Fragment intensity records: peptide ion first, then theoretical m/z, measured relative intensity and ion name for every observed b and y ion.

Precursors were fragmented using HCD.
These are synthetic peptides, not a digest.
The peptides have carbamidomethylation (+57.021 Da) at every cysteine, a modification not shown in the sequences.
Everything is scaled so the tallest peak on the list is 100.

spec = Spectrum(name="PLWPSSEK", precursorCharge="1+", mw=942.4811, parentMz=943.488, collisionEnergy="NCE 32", msms=[(211.144,6,"b2"),(363.187,2,"y3"),(397.223,9,"b3"),(450.219,2,"y4"),(494.276,3,"b4"),(547.272,100,"y5"),(581.308,3,"b5"),(668.340,3,"b6"),(733.352,29,"y6"),(797.383,7,"b7"),(846.436,4,"y7")])

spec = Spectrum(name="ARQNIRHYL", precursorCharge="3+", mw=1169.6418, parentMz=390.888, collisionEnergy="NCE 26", msms=[(132.102,7,"y1"),(228.146,1,"b2"),(295.165,11,"y2"),(370.220,33,"b6(2+)"),(432.224,1,"y3"),(438.749,100,"b7(2+)"),(470.247,5,"b4"),(472.259,1,"y7(2+)"),(520.281,28,"b8(2+)"),(583.331,1,"b5"),(588.325,3,"y4"),(739.432,10,"b6")])

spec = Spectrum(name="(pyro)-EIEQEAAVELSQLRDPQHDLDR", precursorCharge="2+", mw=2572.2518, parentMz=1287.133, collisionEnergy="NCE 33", msms=[(175.119,37,"y1"),(290.146,2,"y2"),(354.166,1,"b3"),(403.230,29,"y3"),(482.225,3,"b4"),(518.257,5,"y4"),(611.267,7,"b5"),(655.316,3,"y5"),(682.304,8,"b6"),(696.853,1,"y11(2+)"),(740.369,1,"y12(2+)"),(753.341,7,"b7"),(796.911,15,"y13(2+)"),(852.410,3,"b8"),(880.427,100,"y7"),(910.966,2,"y15(2+)"),(946.485,3,"y16(2+)"),(982.003,9,"y17(2+)"),(995.454,3,"y8"),(1086.022,2,"b19(2+)"),(1110.554,6,"y19(2+)"),(1200.077,2,"b21(2+)"),(1264.639,1,"y10"),(1578.812,3,"b14"),(1693.839,50,"b15"),(1918.950,1,"b17")])

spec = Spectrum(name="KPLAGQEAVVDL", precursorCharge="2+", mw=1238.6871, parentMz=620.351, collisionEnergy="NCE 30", msms=[(132.102,20,"y1"),(226.155,1,"b2"),(247.129,75,"y2"),(339.239,5,"b3"),(346.197,14,"y3"),(362.703,7,"b7(2+)"),(398.222,20,"b8(2+)"),(410.276,6,"b4"),(447.756,14,"b9(2+)"),(497.290,3,"b10(2+)"),(554.803,5,"b11(2+)"),(595.356,5,"b6"),(724.399,12,"b7"),(795.436,52,"b8"),(894.504,100,"b9"),(993.573,49,"b10"),(1108.600,16,"b11")])

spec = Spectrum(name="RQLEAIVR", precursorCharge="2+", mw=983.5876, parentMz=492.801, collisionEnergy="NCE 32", msms=[(175.119,100,"y1"),(274.187,7,"y2"),(398.251,8,"b3"),(458.309,32,"y4"),(527.294,19,"b4"),(587.351,12,"y5"),(598.331,53,"b5"),(700.435,35,"y6"),(711.415,80,"b6"),(810.483,60,"b7"),(828.494,49,"y7")])

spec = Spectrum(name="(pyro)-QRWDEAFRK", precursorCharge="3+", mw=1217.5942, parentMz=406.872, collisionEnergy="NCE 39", msms=[(147.113,8,"y1"),(225.645,4,"y3(2+)"),(261.163,6,"y4(2+)"),(268.140,51,"b2"),(285.127,1,"b4(2+)"),(303.214,13,"y2"),(450.282,48,"y3"),(454.220,9,"b3"),(521.319,30,"y4"),(569.247,100,"b4"),(650.362,5,"y5"),(698.289,17,"b5"),(765.389,1,"y6"),(769.326,3,"b6")])

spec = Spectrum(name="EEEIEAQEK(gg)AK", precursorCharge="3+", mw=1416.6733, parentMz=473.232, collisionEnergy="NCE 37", msms=[(147.113,31,"y1"),(218.150,53,"y2"),(259.092,44,"b2"),(388.135,53,"b3"),(460.288,78,"y3"),(501.219,11,"b4"),(589.330,100,"y4"),(630.262,16,"b5"),(717.389,30,"y5"),(788.426,36,"y6"),(917.469,28,"y7")])

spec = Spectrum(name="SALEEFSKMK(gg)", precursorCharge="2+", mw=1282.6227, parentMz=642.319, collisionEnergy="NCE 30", msms=[(159.076,37,"b2"),(261.156,37,"y1"),(272.160,44,"b3"),(392.196,43,"y2"),(401.203,25,"b4"),(512.244,7,"b9(2+)"),(520.291,33,"y3"),(530.246,10,"b5"),(563.284,12,"y8(2+)"),(607.323,71,"y4"),(677.314,4,"b6"),(754.392,91,"y5"),(883.434,100,"y6"),(1012.477,82,"y7"),(1023.482,9,"b9"),(1125.561,16,"y8")])

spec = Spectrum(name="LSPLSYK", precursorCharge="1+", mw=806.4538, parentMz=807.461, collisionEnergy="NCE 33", msms=[(147.113,10,"y1"),(201.123,3,"b2"),(298.176,35,"b3"),(310.176,18,"y2"),(397.208,47,"y3"),(411.260,4,"b4"),(498.292,5,"b5"),(510.292,6,"y4"),(607.345,100,"y5"),(661.356,3,"b6"),(694.377,17,"y6")])

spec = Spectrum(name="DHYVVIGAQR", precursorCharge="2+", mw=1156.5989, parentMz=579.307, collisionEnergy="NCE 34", msms=[(175.119,9,"y1"),(253.093,100,"b2"),(374.215,2,"y3"),(416.156,47,"b3"),(431.236,15,"y4"),(515.225,12,"b4"),(521.793,8,"y9(2+)"),(544.320,20,"y5"),(614.293,5,"b5"),(643.389,34,"y6"),(742.457,40,"y7"),(905.520,39,"y8")])

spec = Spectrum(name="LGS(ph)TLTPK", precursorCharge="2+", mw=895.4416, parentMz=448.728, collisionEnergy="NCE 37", msms=[(147.113,16,"y1"),(171.113,9,"b2"),(244.166,100,"y2"),(338.111,1,"b3"),(345.213,22,"y3"),(458.297,3,"y4"),(559.345,3,"y5")])

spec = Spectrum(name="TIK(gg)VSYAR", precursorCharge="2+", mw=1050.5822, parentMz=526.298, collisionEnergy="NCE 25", msms=[(175.119,5,"y1"),(215.139,24,"b2"),(246.156,5,"y2"),(409.219,8,"y3"),(419.233,89,"y6(2+)"),(457.277,28,"b3"),(475.775,13,"y7(2+)"),(496.251,39,"y4"),(556.345,7,"b4"),(595.320,68,"y5"),(643.377,2,"b5"),(806.441,1,"b6"),(837.458,100,"y6"),(877.478,1,"b7"),(950.542,2,"y7")])